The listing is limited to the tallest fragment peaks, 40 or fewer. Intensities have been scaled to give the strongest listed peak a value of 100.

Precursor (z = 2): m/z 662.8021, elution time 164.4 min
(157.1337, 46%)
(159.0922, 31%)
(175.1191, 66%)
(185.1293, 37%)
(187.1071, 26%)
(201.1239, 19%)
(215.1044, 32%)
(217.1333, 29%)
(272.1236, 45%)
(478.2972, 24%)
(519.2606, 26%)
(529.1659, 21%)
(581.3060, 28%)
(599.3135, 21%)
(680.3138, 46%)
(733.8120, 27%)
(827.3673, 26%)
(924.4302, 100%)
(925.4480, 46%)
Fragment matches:
924.4302 y7+
175.1191 y1+
680.3138 y5+
272.1236 b3+
215.1044 b2+
159.0922 immonium W
187.1071 a2+
827.3673 y6+
First choice: VDGEPFWGFDR
Conf.: high, 99%
Formula: C62H81N15O18
Bond coverage: 6 of 10
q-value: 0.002
From protein: 2-hydroxychromene-2-carboxylate isomerase (Rmet_0109, Q1LS81)
Species: Cupriavidus metallidurans
Observed mass: 1323.590 Da
Peptide ends: one end was not made by the enzyme
Residues the ladder does not order: V1-D2, W7-D10

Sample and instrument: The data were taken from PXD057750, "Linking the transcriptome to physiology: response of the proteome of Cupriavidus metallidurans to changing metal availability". Sample organism: Cupriavidus metallidurans CH34. Recorded for this sample: medium: Tris-buffered mineral salt medium with sodium gluconate. The digest was prepared with trypsin. Precursors were fragmented using HCD; instrument: Orbitrap Exploris 480.